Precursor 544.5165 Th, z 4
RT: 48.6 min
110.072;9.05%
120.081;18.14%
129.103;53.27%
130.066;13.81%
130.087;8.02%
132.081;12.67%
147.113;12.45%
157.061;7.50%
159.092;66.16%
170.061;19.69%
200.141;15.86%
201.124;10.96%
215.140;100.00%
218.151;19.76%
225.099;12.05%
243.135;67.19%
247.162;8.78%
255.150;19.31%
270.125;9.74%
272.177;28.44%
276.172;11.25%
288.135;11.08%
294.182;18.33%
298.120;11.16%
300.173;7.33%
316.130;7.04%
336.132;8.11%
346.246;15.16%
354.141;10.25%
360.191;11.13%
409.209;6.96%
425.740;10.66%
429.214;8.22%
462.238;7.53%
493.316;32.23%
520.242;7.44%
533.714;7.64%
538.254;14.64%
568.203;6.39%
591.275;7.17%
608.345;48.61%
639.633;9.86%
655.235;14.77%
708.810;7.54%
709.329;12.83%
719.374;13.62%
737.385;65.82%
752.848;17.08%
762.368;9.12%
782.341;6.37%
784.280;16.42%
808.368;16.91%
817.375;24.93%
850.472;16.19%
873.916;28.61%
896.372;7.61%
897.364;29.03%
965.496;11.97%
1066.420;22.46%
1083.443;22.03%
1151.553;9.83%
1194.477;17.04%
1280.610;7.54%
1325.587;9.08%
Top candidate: IEWLESHQ(+0.98)DADIEDFKAK
Certainty: high
Formula: C97H143N23O34
Theoretical neutral mass: 2174.0168 Da
Mass error: +9.2 ppm
Bonds covered: 15 of 17
From protein: Endoplasmic reticulum chaperone BiP (HSPA5, P11021)
Position in protein: 602-619
Precursor neutral mass: 2174.037 Da
Order not shown by the fragments: I1-E2, D9-A10
Ions assigned: y1 at 147.11, y2 at 218.15, y3 at 346.25, y4 at 493.32, y4++ at 247.16, y5 at 608.35, y6 at 737.39, y7 at 850.47, y7++ at 425.74, y8 at 965.50, y10 at 1151.55, y11 at 1280.61, y12++ at 709.33, y13++ at 752.85, y14++ at 817.38, y15++ at 873.92, b2 at 243.14, b3 at 429.21, b11 at 1325.59, y1-H2O at 129.10, y1-NH3 at 130.09, y2-H2O at 200.14, y2-NH3 at 201.12, y6-H2O at 719.37, y6-H2O++ at 360.19, y14-H2O++ at 808.37, a2 at 215.14, SH internal at 225.10, WL-CO internal at 272.18, FK internal at 276.17, EW-CO internal at 288.14, EW-H2O internal at 298.12, WL internal at 300.17, EW internal at 316.13, ESH-H2O internal at 336.13, ESH internal at 354.14, DFKA internal at 462.24, EDFK internal at 520.24, H immonium at 110.07, F immonium at 120.08, W immonium at 159.09

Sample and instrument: The sample comes from Homo sapiens. The digest was prepared with trypsin. Peptides were fragmented with HCD.